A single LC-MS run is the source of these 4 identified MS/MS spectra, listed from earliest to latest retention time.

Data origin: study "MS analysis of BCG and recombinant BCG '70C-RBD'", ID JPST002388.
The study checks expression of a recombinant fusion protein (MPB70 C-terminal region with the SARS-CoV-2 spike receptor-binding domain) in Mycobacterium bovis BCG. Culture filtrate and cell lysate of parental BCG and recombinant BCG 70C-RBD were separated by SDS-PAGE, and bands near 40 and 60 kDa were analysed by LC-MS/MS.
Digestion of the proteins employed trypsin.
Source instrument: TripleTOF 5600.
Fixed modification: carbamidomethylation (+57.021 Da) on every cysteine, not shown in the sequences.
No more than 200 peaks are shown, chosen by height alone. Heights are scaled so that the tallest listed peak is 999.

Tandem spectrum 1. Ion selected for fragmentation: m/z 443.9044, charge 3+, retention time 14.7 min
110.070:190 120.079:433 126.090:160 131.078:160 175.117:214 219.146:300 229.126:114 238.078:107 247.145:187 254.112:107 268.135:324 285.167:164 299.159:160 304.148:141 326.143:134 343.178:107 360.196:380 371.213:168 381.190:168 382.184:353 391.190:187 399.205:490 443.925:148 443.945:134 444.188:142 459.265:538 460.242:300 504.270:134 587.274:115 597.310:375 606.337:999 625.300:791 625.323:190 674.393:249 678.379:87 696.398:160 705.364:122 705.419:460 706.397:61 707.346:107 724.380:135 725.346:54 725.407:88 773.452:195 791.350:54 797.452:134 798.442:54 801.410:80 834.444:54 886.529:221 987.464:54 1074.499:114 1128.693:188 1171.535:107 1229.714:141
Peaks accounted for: 175.117 y1; 360.196 y3; 459.265 y4; 606.337 y5; 705.419 y6; 834.444 y7; 285.167 b2; 399.205 b3; 625.300 b5; 724.380 b6; 229.126 y2-17; 343.178 y3-17; 268.135 b2-17; 381.190 b3-18; 382.184 b3-17; 304.148 b5-18^2+; 707.346 b6-17; 371.213 a3; 597.310 a5; 219.146 int. VF-28; 247.145 int. VF; 120.079 imm F
Suggested sequence: QRNPEVFVNAR - very strong
Calculated mass: 1328.6949 Da
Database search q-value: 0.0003
Residues the ladder does not order: Q1-R2, N9-A10

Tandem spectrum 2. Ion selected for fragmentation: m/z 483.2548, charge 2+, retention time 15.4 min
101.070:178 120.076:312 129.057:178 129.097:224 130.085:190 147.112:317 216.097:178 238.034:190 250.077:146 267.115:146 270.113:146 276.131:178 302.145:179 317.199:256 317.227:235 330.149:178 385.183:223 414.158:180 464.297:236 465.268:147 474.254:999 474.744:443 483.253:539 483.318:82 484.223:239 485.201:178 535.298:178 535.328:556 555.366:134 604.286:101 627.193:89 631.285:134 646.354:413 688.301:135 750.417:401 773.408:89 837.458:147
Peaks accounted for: 147.112 y1; 317.227 y3; 464.297 y4; 535.328 y5; 750.417 y7; 837.458 y8; 216.097 b2; 130.085 y1-17; 646.354 y6-17; 414.158 b4-17; 485.201 b5-17; 631.285 b6-18; 688.301 b7-18; 101.070 a1; 474.254 parent-18^2+; 474.744 parent-17^2+; 483.253 parent^2+
Suggested sequence: QSSQAFGLK - very strong
Calculated mass: 964.4978 Da
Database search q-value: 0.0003
Residues the ladder does not order: S3-Q4, G7-L8

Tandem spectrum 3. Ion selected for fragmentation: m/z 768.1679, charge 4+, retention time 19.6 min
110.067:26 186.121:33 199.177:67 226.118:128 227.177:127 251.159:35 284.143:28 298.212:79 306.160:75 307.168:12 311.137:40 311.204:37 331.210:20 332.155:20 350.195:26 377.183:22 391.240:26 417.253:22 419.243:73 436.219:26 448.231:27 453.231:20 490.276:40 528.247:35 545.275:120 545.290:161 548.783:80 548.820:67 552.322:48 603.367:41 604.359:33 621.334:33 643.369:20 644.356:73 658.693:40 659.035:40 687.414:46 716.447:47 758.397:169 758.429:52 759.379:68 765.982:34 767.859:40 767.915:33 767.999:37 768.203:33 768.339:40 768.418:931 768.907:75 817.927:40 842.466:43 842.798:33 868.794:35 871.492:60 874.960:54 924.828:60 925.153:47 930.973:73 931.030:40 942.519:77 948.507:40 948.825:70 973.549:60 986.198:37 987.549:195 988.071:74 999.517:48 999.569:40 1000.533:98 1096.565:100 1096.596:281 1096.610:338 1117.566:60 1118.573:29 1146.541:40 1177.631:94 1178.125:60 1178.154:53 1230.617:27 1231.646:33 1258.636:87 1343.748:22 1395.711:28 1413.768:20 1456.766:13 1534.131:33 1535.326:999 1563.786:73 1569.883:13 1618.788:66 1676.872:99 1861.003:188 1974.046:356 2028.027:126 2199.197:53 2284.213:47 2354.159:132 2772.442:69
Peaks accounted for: 448.231 y3; 545.290 y4; 644.356 y5; 758.397 y6; 871.492 y7; 942.519 y8; 999.517 y9; 1096.596 y10; 548.783 y10^2+; 1000.533 y18^2+; 2354.159 y21; 1177.631 y21^2+; 868.794 y23^3+; 2772.442 y25; 924.828 y25^3+; 948.507 y26^3+; 986.198 y27^3+; 227.177 b2; 298.212 b3; 603.367 b6; 716.447 b7; 643.369 b12^2+; 1413.768 b13; 1569.883 b14; 1861.003 b17; 930.973 b17^2+; 1974.046 b18; 987.549 b18^2+; 658.693 b18^3+; 2199.197 b21; 842.466 b24^3+; 528.247 y4-17; 1395.711 b13-18; 199.177 a2; 1535.326 parent^2+; 226.118 int. PQ; 284.143 int. PW; 306.160 int. PAH; 419.243 int. PAHL; 552.322 int. PGAINV; 307.168 int. PAH 13C; 659.035 b18^3+ 13C; 842.798 b24^3+ 13C; 925.153 y25^3+ 13C; 1178.125 y21^2+ 13C
Suggested sequence: ILAPAHLPQEQSQRPGHIPGAINVPWSR - very strong
Calculated mass: 3068.6421 Da
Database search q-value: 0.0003
Residues the ladder does not order: P4-A5, P8-E10, Q11-S12, P15-H17, W26-R28

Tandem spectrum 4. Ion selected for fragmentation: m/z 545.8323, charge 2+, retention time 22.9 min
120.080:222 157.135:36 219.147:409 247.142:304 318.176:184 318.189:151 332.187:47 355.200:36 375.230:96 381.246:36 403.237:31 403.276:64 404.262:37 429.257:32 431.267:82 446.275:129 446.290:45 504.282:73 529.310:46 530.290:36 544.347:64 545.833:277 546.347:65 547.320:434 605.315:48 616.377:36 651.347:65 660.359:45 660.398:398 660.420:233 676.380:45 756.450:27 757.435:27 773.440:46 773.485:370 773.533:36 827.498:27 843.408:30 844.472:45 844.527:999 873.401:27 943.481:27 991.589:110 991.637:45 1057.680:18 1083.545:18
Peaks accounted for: 375.230 y3; 446.275 y4; 660.398 y6; 773.485 y7; 844.527 y8; 991.589 y9; 247.142 b2; 318.176 b3; 431.267 b4; 429.257 y4-17; 529.310 y5-18; 530.290 y5-17; 756.450 y7-17; 827.498 y8-17; 219.147 a2; 545.833 parent^2+; 120.080 imm F
Suggested sequence: VFALITASIR - very strong
Calculated mass: 1089.6546 Da
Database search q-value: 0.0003
Residues the ladder does not order: I5-T6, S8-R10